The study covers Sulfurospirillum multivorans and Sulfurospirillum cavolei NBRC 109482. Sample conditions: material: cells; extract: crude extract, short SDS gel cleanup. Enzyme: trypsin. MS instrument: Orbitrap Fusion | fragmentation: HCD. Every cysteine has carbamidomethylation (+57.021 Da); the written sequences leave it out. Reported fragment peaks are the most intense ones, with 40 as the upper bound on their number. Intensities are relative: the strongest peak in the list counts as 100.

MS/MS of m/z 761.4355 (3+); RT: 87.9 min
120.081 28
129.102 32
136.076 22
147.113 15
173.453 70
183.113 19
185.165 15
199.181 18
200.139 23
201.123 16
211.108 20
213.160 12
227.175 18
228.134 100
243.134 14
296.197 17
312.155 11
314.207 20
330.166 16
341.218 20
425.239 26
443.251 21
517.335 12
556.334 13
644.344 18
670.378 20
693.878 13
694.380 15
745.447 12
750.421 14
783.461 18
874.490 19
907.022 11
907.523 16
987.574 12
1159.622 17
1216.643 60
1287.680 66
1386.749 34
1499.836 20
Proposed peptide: INLESLIIVAGGDIELDELKK
Confidence: almost certain
Mods: none; Formula: C102H176N24O34; Error: +2.9 ppm; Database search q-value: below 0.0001; Source protein: Zinc protease-like protein (SMUL_1087, A0AA86DXR4); Protein positions: 183-203; Neutral mass: 2281.285 Da; Order not fixed by the main ion series: I1-N2, S5-L6, G12-D13, L16-D17, E18-K20
Explained peaks:
120.081 28 ?
129.102 32 y1-H2O
136.076 22 ?
147.113 15 y1
173.453 70 ?
183.113 19 internal SL-H2O
185.165 15 internal IV-CO
199.181 18 internal LI-CO
200.139 23 a2
201.123 16 internal SL
211.108 20 b2-NH3
213.160 12 internal IV
227.175 18 internal LI
228.134 100 b2
243.134 14 internal LE
296.197 17 internal SLI-H2O
312.155 11 internal LES-H2O
314.207 20 internal SLI
330.166 16 internal LES
341.218 20 b3
425.239 26 ?
443.251 21 internal LESL
517.335 12 y4
556.334 13 ?
644.344 18 y12 2+
670.378 20 b6
693.878 13 y13 2+
694.380 15 y13 2+ iso1
745.447 12 y6
750.421 14 y14 2+
783.461 18 b7
874.490 19 y7
907.022 11 y17 2+
907.523 16 y17 2+ iso1
987.574 12 y8
1159.622 17 y10
1216.643 60 y11
1287.680 66 y12
1386.749 34 y13
1499.836 20 y14